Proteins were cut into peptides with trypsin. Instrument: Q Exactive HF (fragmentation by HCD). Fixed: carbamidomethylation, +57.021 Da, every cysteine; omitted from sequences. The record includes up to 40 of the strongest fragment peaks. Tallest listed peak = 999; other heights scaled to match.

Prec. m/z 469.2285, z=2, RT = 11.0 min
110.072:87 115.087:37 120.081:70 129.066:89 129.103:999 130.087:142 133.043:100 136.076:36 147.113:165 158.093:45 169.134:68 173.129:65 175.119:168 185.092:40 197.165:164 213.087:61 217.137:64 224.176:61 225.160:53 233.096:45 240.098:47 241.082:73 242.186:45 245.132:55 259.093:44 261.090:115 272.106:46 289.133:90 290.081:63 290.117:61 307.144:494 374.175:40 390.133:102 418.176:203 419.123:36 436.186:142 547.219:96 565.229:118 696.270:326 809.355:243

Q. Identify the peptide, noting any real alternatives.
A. KLMEECK [99%]

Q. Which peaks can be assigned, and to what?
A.
- 147.113: y1 +K
- 307.144: y2 +C
- 436.186: y3 +E
- 565.229: y4 +E
- 696.270: y5 +M
- 809.355: y6 +L
- 242.186: b2 +KL
- 129.103: y1-18
- 130.087: y1-17
- 289.133: y2-18
- 290.117: y2-17
- 418.176: y3-18
- 547.219: y4-18
- 224.176: b2-18
- 225.160: b2-17
- 217.137: int LM-28
- 233.096: int ME-28
- 241.082: int EE-18
- 245.132: int LM
- 259.093: int EE
- 261.090: int ME
- 290.081: int EC
- 374.175: int LME
- 390.133: int MEE
- 419.123: int EEC
- 133.043: imm C(cam)

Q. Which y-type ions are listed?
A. y1, y2, y3, y4, y5 and y6.

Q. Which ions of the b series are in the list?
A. b2.

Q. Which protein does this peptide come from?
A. Vesicle-associated membrane protein-associated protein A (Vapa, Q9WV55), residues 174 to 180.